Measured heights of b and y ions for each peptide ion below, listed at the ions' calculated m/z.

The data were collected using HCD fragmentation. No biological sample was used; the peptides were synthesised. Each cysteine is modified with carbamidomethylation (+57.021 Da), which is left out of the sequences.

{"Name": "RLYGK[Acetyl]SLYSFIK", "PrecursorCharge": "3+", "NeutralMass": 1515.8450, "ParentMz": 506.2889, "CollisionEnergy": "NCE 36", "mz": [147.1128, 260.1969, 270.1924, 330.6950, 374.2110, 407.2653, 433.2558, 490.2773, 494.2973, 657.3607, 660.3828, 747.4148, 770.4447, 857.4767, 860.4988], "intensity": [44, 46, 16, 4, 18, 21, 23, 51, 59, 100, 52, 52, 26, 43, 16], "annotation": ["y1", "y2", "b2", "b5++", "b6++", "y3", "b3", "b4", "y4", "y5", "b5", "b6", "y6", "y7", "b7"]}

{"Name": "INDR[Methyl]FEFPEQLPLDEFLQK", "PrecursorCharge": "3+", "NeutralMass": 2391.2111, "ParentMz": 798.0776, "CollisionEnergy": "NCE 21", "mz": [147.1128, 275.1714, 468.7323, 495.2687, 517.2587, 535.3239, 551.8108, 581.7800, 615.8401, 645.8093, 664.3665, 702.3513, 728.8878, 779.3934, 789.3890, 802.4219, 807.4197, 892.4775, 936.4574, 989.5302, 1059.5308, 1102.6143, 1123.5601, 1162.5527, 1230.6729, 1290.6113, 1359.7155, 1403.6954], "intensity": [2, 2, 1, 53, 3, 1, 10, 5, 3, 61, 1, 100, 19, 4, 3, 3, 1, 3, 18, 96, 1, 8, 1, 6, 3, 6, 1, 18], "annotation": ["y1", "y2", "b7++", "y8++", "b8++", "y4", "y9++", "b9++", "y10++", "b10++", "y5", "b11++", "y12++", "y6", "b6", "y13++", "b13++", "y7", "b7", "y8", "b17++", "y9", "b18++", "b9", "y10", "b10", "y11", "b11"]}

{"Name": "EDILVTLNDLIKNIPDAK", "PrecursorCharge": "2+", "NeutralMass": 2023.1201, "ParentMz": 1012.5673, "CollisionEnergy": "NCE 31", "mz": [147.1128, 245.0768, 358.1609, 471.2449, 570.3134, 727.9143, 777.4485, 784.4451, 785.4516, 833.9905, 898.5356, 1011.6197, 1126.6466, 1240.6896, 1353.7737, 1454.8213, 1553.8898, 1666.9738], "intensity": [7, 36, 100, 65, 24, 10, 12, 4, 40, 13, 22, 22, 23, 44, 29, 70, 29, 5], "annotation": ["y1", "b2", "b3", "b4", "b5", "y13++", "y14++", "b7", "y7", "y15++", "y8", "y9", "y10", "y11", "y12", "y13", "y14", "y15"]}

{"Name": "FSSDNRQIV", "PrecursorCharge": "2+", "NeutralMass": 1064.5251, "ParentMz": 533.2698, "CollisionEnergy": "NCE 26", "mz": [118.0863, 231.1703, 235.1077, 354.1590, 416.2196, 418.1883, 437.1667, 459.7356, 474.7303, 515.3300, 629.3729, 707.3107, 744.3999, 831.4319, 835.3693, 918.4639, 948.4534], "intensity": [9, 9, 41, 2, 5, 37, 3, 3, 18, 3, 18, 7, 16, 100, 43, 54, 13], "annotation": ["y1", "y2", "b2", "b6++", "y7++", "b7++", "b4", "y8++", "b8++", "y4", "y5", "b6", "y6", "y7", "b7", "y8", "b8"]}

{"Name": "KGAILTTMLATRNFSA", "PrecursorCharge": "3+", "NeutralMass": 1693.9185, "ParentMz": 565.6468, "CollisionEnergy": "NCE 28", "mz": [177.0870, 324.1554, 370.2449, 383.6957, 408.7360, 440.2378, 465.2781, 483.3289, 500.7966, 584.3766, 594.2994, 629.3710, 685.4243, 686.3925, 695.3471, 759.9267, 766.3842, 803.4427, 816.4648, 879.4683, 929.5488, 1010.5088], "intensity": [36, 3, 4, 4, 9, 9, 10, 9, 2, 10, 12, 13, 61, 60, 58, 60, 96, 30, 100, 39, 17, 5], "annotation": ["y2", "y3", "b4", "y7++", "b8++", "y8++", "b9++", "b5", "b10++", "b6", "y5", "b12++", "b7", "b13++", "y6", "b14++", "y7", "b15++", "b8", "y8", "b9", "y9"]}

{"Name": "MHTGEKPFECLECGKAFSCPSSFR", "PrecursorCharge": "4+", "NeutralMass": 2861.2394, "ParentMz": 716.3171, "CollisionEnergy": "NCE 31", "mz": [175.1190, 269.1067, 297.1557, 322.1874, 370.1544, 377.1711, 391.1867, 409.2194, 496.2514, 556.2184, 593.3042, 593.7873, 609.2575, 622.2980, 625.9444, 665.7996, 684.3134, 702.3134, 726.9850, 753.3348, 757.3214, 766.8347, 823.3767, 831.7047, 840.3669, 865.3873, 903.3920, 911.0735, 967.9133, 987.4353, 1041.4475, 1058.4724, 1089.9739, 1154.0214, 1227.5209, 1243.5889], "intensity": [14, 100, 9, 3, 11, 3, 3, 5, 9, 6, 60, 3, 5, 3, 3, 4, 17, 17, 6, 18, 2, 10, 6, 4, 39, 22, 12, 3, 6, 29, 8, 33, 22, 3, 2, 5], "annotation": ["y1", "b2", "y5++", "y2", "b3", "y6++", "b7++", "y3", "y4", "b5", "y5", "y10++", "b10++", "y11++", "b16+++", "b11++", "b6", "y12++", "y18+++", "y6", "b19+++", "y13++", "y14++", "y21+++", "y7", "y22+++", "y15++", "y23+++", "y16++", "y8", "y17++", "y9", "y18++", "y19++", "b21++", "y11"]}